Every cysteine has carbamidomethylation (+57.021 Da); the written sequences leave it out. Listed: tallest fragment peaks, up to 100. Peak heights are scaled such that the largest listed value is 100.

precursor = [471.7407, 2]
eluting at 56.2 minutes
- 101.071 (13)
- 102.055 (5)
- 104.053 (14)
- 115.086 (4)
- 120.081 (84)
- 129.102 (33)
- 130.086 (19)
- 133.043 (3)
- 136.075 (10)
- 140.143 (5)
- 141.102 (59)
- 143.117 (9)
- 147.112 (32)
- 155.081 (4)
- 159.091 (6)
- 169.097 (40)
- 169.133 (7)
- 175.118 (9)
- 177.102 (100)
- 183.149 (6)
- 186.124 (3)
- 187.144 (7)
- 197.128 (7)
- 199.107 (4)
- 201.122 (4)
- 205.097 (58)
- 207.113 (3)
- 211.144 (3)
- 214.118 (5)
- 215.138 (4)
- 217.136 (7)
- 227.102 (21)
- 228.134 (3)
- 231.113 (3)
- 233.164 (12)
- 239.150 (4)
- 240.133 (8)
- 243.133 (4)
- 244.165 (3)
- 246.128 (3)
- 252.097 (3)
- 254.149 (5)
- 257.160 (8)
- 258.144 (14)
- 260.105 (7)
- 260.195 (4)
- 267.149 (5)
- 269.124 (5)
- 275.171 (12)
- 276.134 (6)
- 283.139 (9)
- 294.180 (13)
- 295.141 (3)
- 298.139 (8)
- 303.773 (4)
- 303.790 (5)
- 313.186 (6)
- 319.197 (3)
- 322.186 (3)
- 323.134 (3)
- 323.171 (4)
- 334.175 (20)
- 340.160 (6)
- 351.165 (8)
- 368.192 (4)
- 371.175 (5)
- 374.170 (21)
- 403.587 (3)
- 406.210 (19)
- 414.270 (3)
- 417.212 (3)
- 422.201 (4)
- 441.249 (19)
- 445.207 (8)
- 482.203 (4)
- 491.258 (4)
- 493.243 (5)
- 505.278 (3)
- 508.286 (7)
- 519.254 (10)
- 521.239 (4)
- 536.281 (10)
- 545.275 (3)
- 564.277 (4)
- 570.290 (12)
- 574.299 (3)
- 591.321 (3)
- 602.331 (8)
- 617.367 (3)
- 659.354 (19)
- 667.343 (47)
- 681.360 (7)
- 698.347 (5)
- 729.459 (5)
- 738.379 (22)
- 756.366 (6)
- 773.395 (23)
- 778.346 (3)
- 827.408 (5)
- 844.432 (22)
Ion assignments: y1+ at 147.112 | y2+ at 294.180 | y3+ at 441.249 | y4+ at 570.290 | y5+ at 667.343 | y5++ at 334.175 | y6+ at 738.379 | b2+ at 205.097 | b3+ at 276.134 | y1-H2O+ at 129.102 | y1-NH3+ at 130.086 | b7-H2O+ at 778.346 | a2+ at 177.102 | internal APE at 298.139 | internal PEF at 374.170 | internal FAPE at 445.207 | internal PEFF at 521.239 | imm(E) at 102.055 | imm(F) at 120.081
Top hit: GFAPEFFK 0.99
Calculated mass: 941.4647 Da
Bonds covered: 6 of 7
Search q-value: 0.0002
Protein: Titin-like isoform X3 (LOC116288075, A0A6P8HDK5)
Protein positions: 10921-10928
Neutral mass: 941.467 Da
Residues whose order the peaks leave open: G1-F2

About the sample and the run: Sample: Actinia fragacea. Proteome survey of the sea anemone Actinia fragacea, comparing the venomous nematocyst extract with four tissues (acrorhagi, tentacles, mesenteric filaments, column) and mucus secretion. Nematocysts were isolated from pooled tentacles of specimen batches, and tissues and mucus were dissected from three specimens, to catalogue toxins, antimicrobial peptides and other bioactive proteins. The sample: material: nematocysts; extract: SDT buffer protein extract, trypsin digest. The proteins were cleaved with trypsin. Instrument | Q Exactive HF.